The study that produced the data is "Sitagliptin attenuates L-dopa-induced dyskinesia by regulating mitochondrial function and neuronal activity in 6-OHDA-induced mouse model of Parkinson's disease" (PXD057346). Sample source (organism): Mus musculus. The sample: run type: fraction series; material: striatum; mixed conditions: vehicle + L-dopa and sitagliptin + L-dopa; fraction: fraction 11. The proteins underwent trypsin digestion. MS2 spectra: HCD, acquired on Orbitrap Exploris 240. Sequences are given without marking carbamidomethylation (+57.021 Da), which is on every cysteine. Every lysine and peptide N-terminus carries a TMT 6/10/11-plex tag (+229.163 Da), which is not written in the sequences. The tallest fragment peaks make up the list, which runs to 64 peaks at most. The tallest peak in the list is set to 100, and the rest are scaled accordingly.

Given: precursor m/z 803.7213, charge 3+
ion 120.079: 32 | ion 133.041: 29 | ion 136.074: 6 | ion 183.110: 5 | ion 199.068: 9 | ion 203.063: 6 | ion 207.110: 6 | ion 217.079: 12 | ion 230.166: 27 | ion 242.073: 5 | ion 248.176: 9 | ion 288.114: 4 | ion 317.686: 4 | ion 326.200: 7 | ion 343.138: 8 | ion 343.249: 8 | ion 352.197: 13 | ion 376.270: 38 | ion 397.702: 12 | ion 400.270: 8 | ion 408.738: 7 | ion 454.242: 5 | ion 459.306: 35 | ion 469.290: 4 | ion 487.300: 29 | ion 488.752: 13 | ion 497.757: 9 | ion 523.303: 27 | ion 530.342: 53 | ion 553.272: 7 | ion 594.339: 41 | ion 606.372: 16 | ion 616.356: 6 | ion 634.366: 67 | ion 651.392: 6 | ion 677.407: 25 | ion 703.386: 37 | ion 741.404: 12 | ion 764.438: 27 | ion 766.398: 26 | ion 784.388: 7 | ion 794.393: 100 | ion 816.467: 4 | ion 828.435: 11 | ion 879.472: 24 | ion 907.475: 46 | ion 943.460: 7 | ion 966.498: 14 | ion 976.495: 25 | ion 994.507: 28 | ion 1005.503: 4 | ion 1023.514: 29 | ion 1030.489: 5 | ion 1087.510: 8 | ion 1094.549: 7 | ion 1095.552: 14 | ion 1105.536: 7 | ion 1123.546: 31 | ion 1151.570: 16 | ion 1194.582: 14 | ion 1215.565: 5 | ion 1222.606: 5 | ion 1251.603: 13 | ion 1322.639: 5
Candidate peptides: {"LGSFCLSEAGAGSDSFAM(ox)K": "confident"}
Chemical formula: C98[13C]8H167N23[15N]2O34S2
Calculated mass: 2408.1758 Da
Cleavages seen: 18 of 18
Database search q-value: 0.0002
Source protein: Short/branched chain specific acyl-CoA dehydrogenase, mitochondrial (Acadsb, Q9DBL1)
Observed mass: 2408.142 Da
Stretches of unproven order: none
Labelled peaks:
| m/z | ion |
|---|---|
| 376.270 | y1 |
| 523.303 | y2 |
| 594.339 | y3 |
| 741.404 | y4 |
| 828.435 | y5 |
| 943.460 | y6 |
| 1030.489 | y7 |
| 1087.510 | y8 |
| 1215.565 | y10 |
| 343.249 | b1 |
| 400.270 | b2 |
| 487.300 | b3 |
| 634.366 | b4 |
| 794.393 | b5 |
| 907.475 | b6 |
| 994.507 | b7 |
| 1123.546 | b8 |
| 1194.582 | b9 |
| 1251.603 | b10 |
| 1322.639 | b11 |
| 530.342 | y3-CH4SO |
| 677.407 | y4-CH4SO |
| 764.438 | y5-CH4SO |
| 966.498 | y7-CH4SO |
| 1023.514 | y8-CH4SO |
| 1094.549 | y9-CH4SO |
| 1151.570 | y10-CH4SO |
| 1222.606 | y11-CH4SO |
| 469.290 | b3-H2O |
| 616.356 | b4-H2O |
| 976.495 | b7-H2O |
| 1105.536 | b8-H2O |
| 459.306 | a3 |
| 606.372 | a4 |
| 766.398 | a5 |
| 1095.552 | a8 |
| 199.068 | int(SE-H2O) |
| 203.063 | int(SD) |
| 217.079 | int(SE) |
| 288.114 | int(SEA) |
| 120.079 | imm(F) |
| 133.041 | imm(C(cam)) |
| 230.166 | whole tag |